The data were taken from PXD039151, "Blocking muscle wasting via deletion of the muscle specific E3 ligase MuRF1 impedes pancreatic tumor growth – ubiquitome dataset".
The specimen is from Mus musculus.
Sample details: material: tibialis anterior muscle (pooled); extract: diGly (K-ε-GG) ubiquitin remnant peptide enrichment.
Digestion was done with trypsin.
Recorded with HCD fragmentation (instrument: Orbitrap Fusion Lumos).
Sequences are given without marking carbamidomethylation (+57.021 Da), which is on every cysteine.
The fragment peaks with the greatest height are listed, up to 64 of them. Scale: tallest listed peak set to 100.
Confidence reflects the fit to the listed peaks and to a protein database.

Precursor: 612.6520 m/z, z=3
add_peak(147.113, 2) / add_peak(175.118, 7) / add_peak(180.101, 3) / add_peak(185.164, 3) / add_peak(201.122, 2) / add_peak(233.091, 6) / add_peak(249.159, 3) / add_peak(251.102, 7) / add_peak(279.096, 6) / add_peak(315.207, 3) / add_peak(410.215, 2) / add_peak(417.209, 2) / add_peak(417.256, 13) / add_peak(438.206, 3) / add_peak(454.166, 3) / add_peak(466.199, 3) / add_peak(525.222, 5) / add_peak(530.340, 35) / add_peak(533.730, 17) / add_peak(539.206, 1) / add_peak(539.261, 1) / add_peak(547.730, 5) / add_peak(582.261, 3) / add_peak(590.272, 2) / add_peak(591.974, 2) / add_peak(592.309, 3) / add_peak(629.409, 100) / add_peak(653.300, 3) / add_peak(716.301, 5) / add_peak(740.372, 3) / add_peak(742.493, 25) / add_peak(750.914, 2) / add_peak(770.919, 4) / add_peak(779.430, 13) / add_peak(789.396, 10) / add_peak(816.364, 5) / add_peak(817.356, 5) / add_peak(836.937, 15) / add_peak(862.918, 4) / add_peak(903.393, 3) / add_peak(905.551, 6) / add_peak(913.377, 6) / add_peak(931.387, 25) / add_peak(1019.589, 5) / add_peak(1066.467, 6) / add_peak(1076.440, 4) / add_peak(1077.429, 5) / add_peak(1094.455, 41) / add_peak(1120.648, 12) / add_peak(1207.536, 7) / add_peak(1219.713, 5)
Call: YDGGSHVTNYIVLK(gg)R
Confidence: high, 99%
Also possible: none
Calculated mass: 1834.9326 Da
Explained intensity: 80%
Bond coverage: 12 of 14
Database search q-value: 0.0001
Precursor neutral mass: 1834.934 Da
Order not shown by the fragments: G4-H6
Peak annotations: 175.118 -> y1, 201.122 -> int VT, 251.102 -> a2, 279.096 -> b2, 315.207 -> y4++, 417.256 -> y2, 466.199 -> b9++, 530.340 -> y3, 547.730 -> b10++, 629.409 -> y4, 716.301 -> b7, 742.493 -> y5, 750.914 -> y12++, 770.919 -> y13-NH3++, 779.430 -> y13++, 817.356 -> b8, 836.937 -> y14++, 903.393 -> a9, 905.551 -> y6, 913.377 -> b9-H2O, 931.387 -> b9, 1019.589 -> y7, 1076.440 -> b10-H2O, 1077.429 -> b10-NH3, 1094.455 -> b10, 1120.648 -> y8, 1207.536 -> b11, 1219.713 -> y9